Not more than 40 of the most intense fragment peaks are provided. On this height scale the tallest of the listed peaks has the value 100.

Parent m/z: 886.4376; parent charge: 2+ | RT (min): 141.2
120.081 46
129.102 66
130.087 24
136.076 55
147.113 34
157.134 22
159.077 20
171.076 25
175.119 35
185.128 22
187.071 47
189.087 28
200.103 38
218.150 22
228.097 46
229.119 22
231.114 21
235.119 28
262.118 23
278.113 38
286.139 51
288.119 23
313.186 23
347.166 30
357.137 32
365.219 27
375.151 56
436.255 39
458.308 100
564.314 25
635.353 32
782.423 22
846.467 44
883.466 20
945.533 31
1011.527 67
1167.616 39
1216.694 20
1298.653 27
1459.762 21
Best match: STGEVMGVGATFAQAFAK 99%
Molecular formula: C78H122N20O25S | Calculated monoisotopic mass: 1770.8611 Da | Precursor error: -0.2 ppm | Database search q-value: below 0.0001 | Protein: Carbamoyl phosphate synthase large chain (carB, B4F2U1) | Protein positions: 913-930 | Species: Proteus mirabilis | Measured neutral mass: 1770.861 Da
Labelled peaks:
120.081 46 Imm-F
129.102 66 y1-H2O
130.087 24 y1-NH3
136.076 55 ?
147.113 34 y1
157.134 22 ?
159.077 20 int TG
171.076 25 b2-H2O
175.119 35 ?
185.128 22 ?
187.071 47 int GE
189.087 28 b2
200.103 38 int AQ
218.150 22 y2
228.097 46 b3-H2O
229.119 22 int EV
231.114 21 ?
235.119 28 ?
262.118 23 ?
278.113 38 ?
286.139 51 int GEV
288.119 23 int TGE
313.186 23 ?
347.166 30 ?
357.137 32 b4-H2O
365.219 27 y3
375.151 56 b4
436.255 39 y4
458.308 100 ?
564.314 25 y5
635.353 32 y6
782.423 22 y7
846.467 44 ?
883.466 20 y8
945.533 31 ?
1011.527 67 y10
1167.616 39 y12
1216.694 20 ?
1298.653 27 y13
1459.762 21 ?
Likely interfering peptide: IAQFNVVSEAHNEGTIVSVSDGIIR/3 at m/z 885.80, with y1 175.119, b2 185.128, b3 313.186, y4 458.308, y8 846.467, y9 945.533, y12 1216.694

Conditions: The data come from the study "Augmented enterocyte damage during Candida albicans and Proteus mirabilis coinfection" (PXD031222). Species listed for the study: Candida albicans and Proteus mirabilis HI4320. Conditions of this sample: strain: HI4320; medium: KBM cell culture medium; treatment: none (unconditioned medium); time: 5 h. Protein cleavage by trypsin. Mass spectrometer: Q Exactive HF.